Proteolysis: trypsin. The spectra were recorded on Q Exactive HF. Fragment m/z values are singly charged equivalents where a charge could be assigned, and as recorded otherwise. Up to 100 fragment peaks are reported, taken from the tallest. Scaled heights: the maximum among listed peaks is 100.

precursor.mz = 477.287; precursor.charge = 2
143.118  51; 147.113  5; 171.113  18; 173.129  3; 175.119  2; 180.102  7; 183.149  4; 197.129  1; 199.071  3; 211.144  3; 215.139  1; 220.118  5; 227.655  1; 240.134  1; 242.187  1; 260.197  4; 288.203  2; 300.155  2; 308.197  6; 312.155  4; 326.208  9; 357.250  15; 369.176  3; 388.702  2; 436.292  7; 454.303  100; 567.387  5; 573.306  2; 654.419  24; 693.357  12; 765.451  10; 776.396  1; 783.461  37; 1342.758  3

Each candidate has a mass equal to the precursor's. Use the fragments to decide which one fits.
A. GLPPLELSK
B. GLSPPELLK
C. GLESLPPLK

C. A count of matched b and y ions gives 3 for A, 4 for B and 10 for C.

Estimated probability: 99%
Fragment ions:
147.113: y1
260.197: y2
357.250: y3
454.303: y4
227.655: y4(2+)
567.387: y5
654.419: y6
783.461: y7
171.113: b2
300.155: b3
242.187: y2-18
436.292: y4-18
765.451: y7-18
369.176: b4-18
143.118: a2
183.149: internal LP-28
211.144: internal LP
308.197: internal LPP